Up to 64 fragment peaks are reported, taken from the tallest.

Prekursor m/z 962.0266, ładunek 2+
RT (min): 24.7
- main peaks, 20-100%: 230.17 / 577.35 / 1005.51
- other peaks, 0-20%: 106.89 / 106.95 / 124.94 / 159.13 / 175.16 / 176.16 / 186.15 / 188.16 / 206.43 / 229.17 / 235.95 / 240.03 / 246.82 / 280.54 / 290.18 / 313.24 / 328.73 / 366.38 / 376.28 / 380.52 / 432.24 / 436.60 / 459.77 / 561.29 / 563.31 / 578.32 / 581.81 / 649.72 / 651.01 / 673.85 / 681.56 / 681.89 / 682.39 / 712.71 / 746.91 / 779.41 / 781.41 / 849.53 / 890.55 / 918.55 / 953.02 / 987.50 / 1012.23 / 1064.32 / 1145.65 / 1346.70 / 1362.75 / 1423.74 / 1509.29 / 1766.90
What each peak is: 376.28 y(1), 577.35 y(4), 779.41 y(6), 1005.51 y(8), 1362.75 y(9), 681.89 y(9)^2+, 432.24 b(1), 561.29 b(2), 918.55 b(3), 1346.70 b(7), 673.85 b(7)^2+, 987.50 y(8)-H2O, 890.55 a(3), 953.02 prec-H2O^2+, 230.17 tag ion
Assignment: (+229.16)-W(+15.99)EK(+229.16)PESDGGSK(+229.16) (prob. 0.90)
Modified residues: a TMT 6/10/11-plex tag on the N-terminus, oxidation on W1, a TMT 6/10/11-plex tag on K3 and a TMT 6/10/11-plex tag on K11 | Error: +1.7 ppm | Protein match: Titin (Ttn, A2ASS6) | Location: 27105-27115 | Measured neutral mass: 1922.039 Da | Residues the ladder does not order: P4-E5, S6-D7, G8-S10

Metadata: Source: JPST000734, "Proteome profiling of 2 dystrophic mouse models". The sample was sourced from Mus musculus. Recorded for this sample: strain: C57BL/6 background; material: tibialis anterior muscle; health: mixed: healthy and Duchenne muscular dystrophy models; time: 80 weeks of age; multiplexed genotypes: wild type, mdx, mdx52 (3 mice each); fraction: IEF fraction 62. Proteolysis: trypsin. The spectra come from Q Exactive, and fragmentation was by HCD.